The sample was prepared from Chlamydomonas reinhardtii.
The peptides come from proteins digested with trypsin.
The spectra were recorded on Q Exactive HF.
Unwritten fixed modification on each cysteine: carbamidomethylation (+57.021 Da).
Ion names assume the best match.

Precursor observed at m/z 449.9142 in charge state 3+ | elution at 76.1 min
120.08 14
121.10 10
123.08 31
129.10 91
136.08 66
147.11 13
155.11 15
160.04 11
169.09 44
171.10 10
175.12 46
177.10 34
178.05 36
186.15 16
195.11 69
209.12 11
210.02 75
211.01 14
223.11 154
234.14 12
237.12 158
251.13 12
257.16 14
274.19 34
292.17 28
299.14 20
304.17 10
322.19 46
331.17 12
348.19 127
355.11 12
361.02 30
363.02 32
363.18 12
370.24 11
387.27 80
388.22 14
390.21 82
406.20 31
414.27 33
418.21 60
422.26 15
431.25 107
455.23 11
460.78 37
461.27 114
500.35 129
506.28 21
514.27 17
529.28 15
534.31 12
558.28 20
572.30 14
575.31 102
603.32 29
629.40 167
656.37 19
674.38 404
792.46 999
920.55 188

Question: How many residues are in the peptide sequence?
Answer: 10 residues long.

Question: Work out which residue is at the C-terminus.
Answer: That is arginine (R).

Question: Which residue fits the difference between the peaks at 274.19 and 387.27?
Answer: The distance between the peaks is 113.08, which fits the residue mass of leucine or isoleucine (L/I), 113.08.

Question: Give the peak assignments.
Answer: 136.08 (immonium Y); 175.12 (y1); 237.12 (a2); 257.16 (y2-NH3); 274.19 (y2); 292.17 (int YK); 370.24 (y3-NH3); 387.27 (y3); 388.22 (y6-NH3 2+); 406.20 (int YEL); 455.23 (int YYK); 460.78 (y7 2+); 500.35 (y4); 629.40 (y5); 792.46 (y6); 920.55 (y7)

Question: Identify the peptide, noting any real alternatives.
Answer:
* TYYKYELLVR | secure, 99%

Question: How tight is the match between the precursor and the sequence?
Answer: -2.0 ppm, based on a calculated m/z of 449.9151.